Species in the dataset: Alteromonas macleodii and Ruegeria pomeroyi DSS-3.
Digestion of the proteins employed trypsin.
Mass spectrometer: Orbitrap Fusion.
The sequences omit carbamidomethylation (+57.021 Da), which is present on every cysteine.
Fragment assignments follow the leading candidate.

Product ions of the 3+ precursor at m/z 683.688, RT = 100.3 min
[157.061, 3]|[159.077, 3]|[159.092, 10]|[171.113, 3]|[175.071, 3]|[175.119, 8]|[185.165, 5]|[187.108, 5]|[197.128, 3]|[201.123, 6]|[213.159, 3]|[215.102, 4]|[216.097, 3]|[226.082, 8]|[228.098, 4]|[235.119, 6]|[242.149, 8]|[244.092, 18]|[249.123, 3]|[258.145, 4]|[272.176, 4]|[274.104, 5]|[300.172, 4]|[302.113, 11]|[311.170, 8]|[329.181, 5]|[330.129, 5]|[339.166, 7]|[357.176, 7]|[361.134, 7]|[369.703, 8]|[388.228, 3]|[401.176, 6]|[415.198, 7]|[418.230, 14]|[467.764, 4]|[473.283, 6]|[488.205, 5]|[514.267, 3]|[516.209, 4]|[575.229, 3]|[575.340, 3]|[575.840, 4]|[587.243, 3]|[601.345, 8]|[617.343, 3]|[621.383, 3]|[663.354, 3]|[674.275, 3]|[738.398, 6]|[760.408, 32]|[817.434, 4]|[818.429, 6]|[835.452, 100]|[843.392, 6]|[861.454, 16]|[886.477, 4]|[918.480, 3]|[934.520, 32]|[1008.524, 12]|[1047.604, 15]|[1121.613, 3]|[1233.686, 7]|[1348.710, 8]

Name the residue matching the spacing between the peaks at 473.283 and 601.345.
Taking the difference yields 128.062, in agreement with glutamine (Q), residue mass 128.059.

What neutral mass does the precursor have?
In daltons, 2048.042, from (m/z − 1.00728) × 3.

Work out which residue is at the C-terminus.
It is arginine (R).

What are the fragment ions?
{"y1": 175.119, "y4": 473.283, "y5": 601.345, "y6": 738.398, "y6^2+": 369.703, "y7": 835.452, "y7^2+": 418.230, "y8": 934.520, "y8^2+": 467.764, "y9": 1047.604, "y10": 1233.686, "y10^2+": 617.343, "y11": 1348.710, "b3": 242.149, "b4": 329.181, "y7-NH3": 818.429, "b4-H2O": 311.170, "int(SS-H2O)": 157.061, "int(SA)": 159.077, "int(GL)": 171.113, "int(SS)": 175.071, "int(IV-CO)": 185.165, "int(DV-CO)": 187.108, "int(VP)": 197.128, "int(LS)": 201.123, "int(IV)": 213.159, "int(DV)": 215.102, "int(PH)": 235.119, "int(GLS)": 258.145, "int(WI-CO)": 272.176, "int(SAD)": 274.104, "int(WI)": 300.172, "int(DW)": 302.113, "int(DVD)": 330.129, "int(SSAD)": 361.134, "int(DWI)": 415.198, "int(VDWI)": 514.267, "int(DVDW)": 516.209, "imm. W": 159.092}

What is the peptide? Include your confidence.
AGLSSADVDWIVPHQANIR, probability 0.99

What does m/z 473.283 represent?
The ion at m/z 473.283 is y4, corresponding to the last 4 residues (ANIR), charge 1+.

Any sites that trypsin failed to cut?
None present.